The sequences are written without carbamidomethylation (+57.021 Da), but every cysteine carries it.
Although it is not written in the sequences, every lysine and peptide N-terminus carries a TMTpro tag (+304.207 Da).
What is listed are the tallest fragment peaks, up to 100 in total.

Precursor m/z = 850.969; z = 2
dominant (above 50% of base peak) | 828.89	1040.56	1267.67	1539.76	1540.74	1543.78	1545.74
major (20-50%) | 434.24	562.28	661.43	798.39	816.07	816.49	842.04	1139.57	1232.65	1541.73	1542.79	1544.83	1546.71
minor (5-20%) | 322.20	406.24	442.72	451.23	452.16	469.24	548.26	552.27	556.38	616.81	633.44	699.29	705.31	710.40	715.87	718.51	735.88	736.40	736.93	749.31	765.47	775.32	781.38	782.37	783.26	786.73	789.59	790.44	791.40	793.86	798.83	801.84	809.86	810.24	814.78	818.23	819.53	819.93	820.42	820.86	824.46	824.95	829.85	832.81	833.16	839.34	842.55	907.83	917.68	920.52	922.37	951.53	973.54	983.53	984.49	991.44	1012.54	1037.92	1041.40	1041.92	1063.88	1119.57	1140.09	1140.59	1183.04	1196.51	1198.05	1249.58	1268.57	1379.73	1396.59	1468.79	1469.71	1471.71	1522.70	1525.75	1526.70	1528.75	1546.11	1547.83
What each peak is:
- 322.20: y2 +FR
- 469.24: y3 +F
- 710.40: y5 +QL
- 781.38: y6 +A
- 983.53: y8 +TT
- 1040.56: y9 +G
- 1139.57: y10 +V
- 1267.67: y11 +Q
- 434.24: b1 +E
- 562.28: b2 +Q
- 661.43: b3 +V
- 718.51: b4 +G
- 819.53: b5 +T
- 920.52: b6 +T
- 991.44: b7 +A
- 1119.57: b8 +Q
- 1232.65: b9 +L
- 1379.73: b10 +F
- 1526.70: b11 +F
- 451.23: y3-H2O
- 1249.58: y11-H2O
- 973.54: b7-H2O
- 406.24: a1
- 633.44: a3
- 842.04: parent-H2O 2+
- 782.37: y6 iso1
- 984.49: y8 iso1
- 1041.40: y9 iso1
- 1268.57: y11 iso1
Possible identities:
* EQVGTTAQLFFR (confidence 99%)
PTMs: only the fixed ones
Formula: C71[13C]7H122N18[15N]2O22
Theoretical neutral mass: 1699.9218 Da
Intensity explained: 34%
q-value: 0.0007
Source protein: Protein translocase subunit SecD (secD, A0A291Q484)
Location: 124-135
Taxon: Streptomyces formicae
Observed mass: 1699.923 Da
Residues the ladder does not order: none

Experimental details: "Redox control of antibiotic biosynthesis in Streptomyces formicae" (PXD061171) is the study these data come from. The sample was obtained from Streptomyces formicae. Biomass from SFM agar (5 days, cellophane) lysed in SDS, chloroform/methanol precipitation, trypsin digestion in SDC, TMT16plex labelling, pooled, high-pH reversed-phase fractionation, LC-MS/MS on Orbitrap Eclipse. Cleaved with trypsin. Measured on Orbitrap Eclipse (CID). Low-resolution MS/MS; allow 0.5 m/z on fragment masses.